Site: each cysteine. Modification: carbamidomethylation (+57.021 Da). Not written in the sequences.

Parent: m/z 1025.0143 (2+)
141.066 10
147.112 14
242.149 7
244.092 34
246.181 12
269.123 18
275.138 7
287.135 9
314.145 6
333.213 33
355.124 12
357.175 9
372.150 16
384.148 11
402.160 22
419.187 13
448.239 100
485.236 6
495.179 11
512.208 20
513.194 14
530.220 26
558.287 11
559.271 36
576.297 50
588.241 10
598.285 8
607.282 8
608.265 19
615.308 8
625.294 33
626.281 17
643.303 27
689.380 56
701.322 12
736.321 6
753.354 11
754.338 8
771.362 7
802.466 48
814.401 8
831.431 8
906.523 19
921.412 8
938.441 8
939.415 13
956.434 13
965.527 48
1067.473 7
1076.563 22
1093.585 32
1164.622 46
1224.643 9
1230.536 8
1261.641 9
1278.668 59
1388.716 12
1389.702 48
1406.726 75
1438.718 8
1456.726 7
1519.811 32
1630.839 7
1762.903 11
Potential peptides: {"GTQDQIQNAQYLLQN[Deamidated]SVK": 0.99}
Formula: C87H141N25O32 | Calculated monoisotopic mass: 2048.0174 Da | Mass error: -1.7 ppm | Bond coverage: 15 of 17 | Protein's organism: Homo sapiens | Measured neutral mass: 2048.014 Da
Ion assignments: y1+ at 147.11, y2+ at 246.18, y3+ at 333.21, y4+ at 448.24, y5+ at 576.30, y6+ at 689.38, y7+ at 802.47, y8+ at 965.53, y9+ at 1093.59, y10+ at 1164.62, y11+ at 1278.67, y12+ at 1406.73, y13+ at 1519.81, y15+ at 1762.90, b3+ at 287.14, b4+ at 402.16, b5+ at 530.22, b6+ at 643.30, b7+ at 771.36, b9+ at 956.43, y5-H2O+ at 558.29, y5-NH3+ at 559.27, y9-NH3+ at 1076.56, y11-NH3+ at 1261.64, y12-H2O+ at 1388.72, y12-NH3+ at 1389.70, y14-NH3+ at 1630.84, b2-H2O+ at 141.07, b3-H2O+ at 269.12, b4-H2O+ at 384.15, b5-H2O+ at 512.21, b5-NH3+ at 513.19, b6-H2O+ at 625.29, b6-NH3+ at 626.28, b7-H2O+ at 753.35, b7-NH3+ at 754.34, b9-NH3+ at 939.42, b10-NH3+ at 1067.47, b11-NH3+ at 1230.54, a6+ at 615.31, int. QI at 242.15, int. QD at 244.09, int. QNA at 314.15, int. DQI at 357.18, int. QDQ at 372.15, int. QDQI at 485.24

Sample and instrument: This one is from Homo sapiens. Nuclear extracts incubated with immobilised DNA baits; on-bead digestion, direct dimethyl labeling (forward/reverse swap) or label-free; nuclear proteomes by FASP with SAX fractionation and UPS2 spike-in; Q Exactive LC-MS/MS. Sample details: strain: K562; treatment: none (nuclear proteome); extract: nuclear extract, FASP digest; method: label-free, SAX fractionation; fraction: SAX pH 8. Frag. method: HCD.